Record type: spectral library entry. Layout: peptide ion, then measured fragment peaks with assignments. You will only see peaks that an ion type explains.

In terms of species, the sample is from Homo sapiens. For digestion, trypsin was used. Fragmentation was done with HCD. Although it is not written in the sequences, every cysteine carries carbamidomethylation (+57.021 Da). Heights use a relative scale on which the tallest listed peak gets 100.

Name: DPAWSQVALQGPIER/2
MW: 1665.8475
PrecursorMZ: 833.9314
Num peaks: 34
101.0715 15 imm. Q
102.0556 6 imm. E
157.1338 10 int(AL-CO)
159.0919 32 imm. W
169.0975 9 int(PA)
175.1193 29 y1
185.0924 20 a2
185.1288 9 int(AL)
213.0874 38 b2
216.0984 6 int(SQ)
266.1138 12 b3-H2O
284.1245 94 b3
355.1791 8 int(PAW)
402.1784 6 int(WSQ)
442.2088 27 a4
470.2036 23 b4
514.2991 12 y4
557.2368 13 b5
571.3203 44 y5
667.2845 6 b6-H2O
682.3531 6 y6-NH3
685.2939 11 b6
699.3793 30 y6
784.3632 14 b7
812.4638 32 y7
855.4011 9 b8
883.5007 74 y8
968.4839 6 b9
982.5699 39 y9
1110.6296 35 y10
1180.6421 7 y11-NH3
1197.6602 100 y11
1383.7421 23 y12
1454.7693 6 y13
Reliability: 99%